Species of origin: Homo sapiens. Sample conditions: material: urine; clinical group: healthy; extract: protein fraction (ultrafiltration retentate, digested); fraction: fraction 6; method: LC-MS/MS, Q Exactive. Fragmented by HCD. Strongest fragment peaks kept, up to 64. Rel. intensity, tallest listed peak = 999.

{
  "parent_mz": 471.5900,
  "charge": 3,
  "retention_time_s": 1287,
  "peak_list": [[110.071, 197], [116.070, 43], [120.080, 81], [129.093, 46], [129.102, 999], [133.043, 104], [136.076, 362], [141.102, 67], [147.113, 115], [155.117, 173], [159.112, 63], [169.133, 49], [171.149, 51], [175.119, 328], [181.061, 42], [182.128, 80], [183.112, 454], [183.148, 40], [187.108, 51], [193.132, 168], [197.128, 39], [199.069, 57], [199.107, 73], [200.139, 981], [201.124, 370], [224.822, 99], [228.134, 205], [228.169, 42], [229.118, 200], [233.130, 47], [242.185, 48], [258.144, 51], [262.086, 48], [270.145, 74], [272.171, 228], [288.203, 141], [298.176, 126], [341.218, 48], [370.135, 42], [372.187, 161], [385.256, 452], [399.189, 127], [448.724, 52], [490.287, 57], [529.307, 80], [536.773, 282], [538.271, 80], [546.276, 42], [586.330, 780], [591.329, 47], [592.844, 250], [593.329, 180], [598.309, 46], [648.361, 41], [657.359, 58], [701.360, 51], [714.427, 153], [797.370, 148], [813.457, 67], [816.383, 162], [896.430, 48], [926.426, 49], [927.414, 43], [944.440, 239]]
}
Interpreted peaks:
175.12	y1
193.13	y3++
200.14	a2
228.13	b2
288.20	y2
298.18	int. SPI
341.22	b3
372.19	int. KQD
385.26	y3
529.31	y5
536.77	y10++
586.33	y6
701.36	y7
816.38	y8
926.43	y9-H2O
927.41	y9-NH3
944.44	y9
Match: NLIKQDDGGSPIR
ID confidence: confident
Mods: none | Monoisotopic mass: 1411.7419 Da | Precursor mass error: +4.4 ppm | Share of listed intensity explained: 42% | Cleavages seen: 10 of 12 | Taxon: Homo sapiens | Precursor neutral mass: 1411.748 Da